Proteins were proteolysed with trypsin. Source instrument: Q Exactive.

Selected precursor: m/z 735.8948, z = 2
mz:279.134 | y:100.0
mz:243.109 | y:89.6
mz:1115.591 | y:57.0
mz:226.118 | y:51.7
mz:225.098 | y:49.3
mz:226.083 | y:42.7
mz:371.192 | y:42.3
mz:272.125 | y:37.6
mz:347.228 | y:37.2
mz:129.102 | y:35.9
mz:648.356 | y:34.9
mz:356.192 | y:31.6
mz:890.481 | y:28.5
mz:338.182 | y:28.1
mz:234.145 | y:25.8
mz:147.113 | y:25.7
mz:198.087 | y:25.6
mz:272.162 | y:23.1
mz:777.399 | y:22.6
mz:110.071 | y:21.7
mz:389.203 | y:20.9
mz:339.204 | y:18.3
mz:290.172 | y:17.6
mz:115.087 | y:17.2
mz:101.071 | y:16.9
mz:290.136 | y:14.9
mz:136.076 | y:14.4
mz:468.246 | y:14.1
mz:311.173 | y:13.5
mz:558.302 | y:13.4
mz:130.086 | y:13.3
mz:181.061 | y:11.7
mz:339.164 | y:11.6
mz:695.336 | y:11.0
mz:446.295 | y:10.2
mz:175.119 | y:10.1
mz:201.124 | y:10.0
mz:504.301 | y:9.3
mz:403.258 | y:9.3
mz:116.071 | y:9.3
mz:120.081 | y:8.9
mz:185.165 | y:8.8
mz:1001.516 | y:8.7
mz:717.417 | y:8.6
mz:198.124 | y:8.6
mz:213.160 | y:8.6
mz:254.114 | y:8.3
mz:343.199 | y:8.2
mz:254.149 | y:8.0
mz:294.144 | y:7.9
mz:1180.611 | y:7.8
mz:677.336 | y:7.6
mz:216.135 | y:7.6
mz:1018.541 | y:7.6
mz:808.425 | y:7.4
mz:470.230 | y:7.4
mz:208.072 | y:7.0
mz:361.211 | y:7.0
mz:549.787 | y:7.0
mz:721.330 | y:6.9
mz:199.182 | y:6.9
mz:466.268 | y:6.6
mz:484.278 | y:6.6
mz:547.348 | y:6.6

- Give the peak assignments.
  101.071 = a1 | 129.102 = y1-H2O | 130.086 = y1-NH3 | 147.113 = y1 | 198.124 = internal-PQ-CO | 225.098 = b2-H2O | 226.083 = b2-NH3 | 226.118 = internal-PQ | 243.109 = b2 | 272.162 = y2-H2O | 290.172 = y2 | 338.182 = b3-H2O | 339.164 = b3-NH3 | 339.204 = internal-LPQ | 356.192 = b3 | 371.192 = internal-QLE | 389.203 = y7^2 | 403.258 = y3 | 468.246 = internal-PQLE | 504.301 = y4 | 549.787 = y10-NH3^2 | 558.302 = y10^2 | 648.356 = y6 | 777.399 = y7 | 890.481 = y8 | 1001.516 = y9-NH3 | 1018.541 = y9 | 1115.591 = y10

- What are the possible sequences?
  1) QNLPQLEGSTIE(me)K, probability 90%

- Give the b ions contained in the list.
  b2 and b3.

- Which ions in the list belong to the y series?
  y1, y2, y3, y4, y6, y7, y8, y9 and y10.

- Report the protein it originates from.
  Transketolase (NCU01328, F5HDV2), residues 529 to 541.

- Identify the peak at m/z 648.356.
  The peak at m/z 648.356 is y6: the last 6 residues (GSTIEK), charge 1+.